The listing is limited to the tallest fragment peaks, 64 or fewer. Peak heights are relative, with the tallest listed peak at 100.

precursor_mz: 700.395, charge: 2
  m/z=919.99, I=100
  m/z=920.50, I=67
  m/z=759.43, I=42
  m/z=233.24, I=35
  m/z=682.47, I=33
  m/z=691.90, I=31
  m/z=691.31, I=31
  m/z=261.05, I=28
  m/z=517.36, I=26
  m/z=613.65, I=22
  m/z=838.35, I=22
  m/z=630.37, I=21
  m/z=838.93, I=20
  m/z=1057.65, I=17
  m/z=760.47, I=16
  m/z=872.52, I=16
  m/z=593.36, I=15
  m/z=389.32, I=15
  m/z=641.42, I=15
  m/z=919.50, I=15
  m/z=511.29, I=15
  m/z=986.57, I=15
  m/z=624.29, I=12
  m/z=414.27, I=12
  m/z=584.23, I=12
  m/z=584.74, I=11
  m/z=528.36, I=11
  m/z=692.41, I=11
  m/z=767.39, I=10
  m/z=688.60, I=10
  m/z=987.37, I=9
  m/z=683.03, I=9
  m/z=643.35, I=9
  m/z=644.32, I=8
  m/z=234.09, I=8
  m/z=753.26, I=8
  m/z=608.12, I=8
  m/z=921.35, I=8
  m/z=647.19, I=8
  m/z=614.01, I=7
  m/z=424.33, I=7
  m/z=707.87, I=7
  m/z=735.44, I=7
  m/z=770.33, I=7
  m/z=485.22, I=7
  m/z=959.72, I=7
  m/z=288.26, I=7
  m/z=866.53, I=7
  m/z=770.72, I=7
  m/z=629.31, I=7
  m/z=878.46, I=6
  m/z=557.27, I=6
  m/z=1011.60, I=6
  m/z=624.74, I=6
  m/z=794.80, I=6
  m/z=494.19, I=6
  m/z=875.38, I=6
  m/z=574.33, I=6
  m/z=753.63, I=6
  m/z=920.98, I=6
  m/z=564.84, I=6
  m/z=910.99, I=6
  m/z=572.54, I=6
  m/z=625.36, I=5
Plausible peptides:
#1 LTQANLEIQTLR, 0.99
Calculated monoisotopic mass: 1398.7831 Da
Share of listed intensity explained: 32%
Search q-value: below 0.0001
Source protein: Uncharacterized protein (AB1Y20_021826, A0AB34JML6)
Residues: 60-71
Measured neutral mass: 1398.775 Da
Annotated peaks: 288.26 = y2, 389.32 = y3, 517.36 = y4, 630.37 = y5, 759.43 = y6, 872.52 = y7, 986.57 = y8, 1057.65 = y9, 593.36 = y10++, 414.27 = b4, 528.36 = b5, 641.42 = b6, 770.33 = b7, 1011.60 = b9, 511.29 = b5-NH3, 624.29 = b6-NH3, 866.53 = b8-NH3, 691.31 = p-H2O++, 760.47 = y6 M+1

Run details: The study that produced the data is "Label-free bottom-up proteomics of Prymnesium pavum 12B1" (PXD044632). The sample originates from Prymnesium parvum. The protease here was trypsin. Instrument and fragmentation method: Orbitrap Fusion, CID. Expect fragment mass errors of up to 0.5 m/z.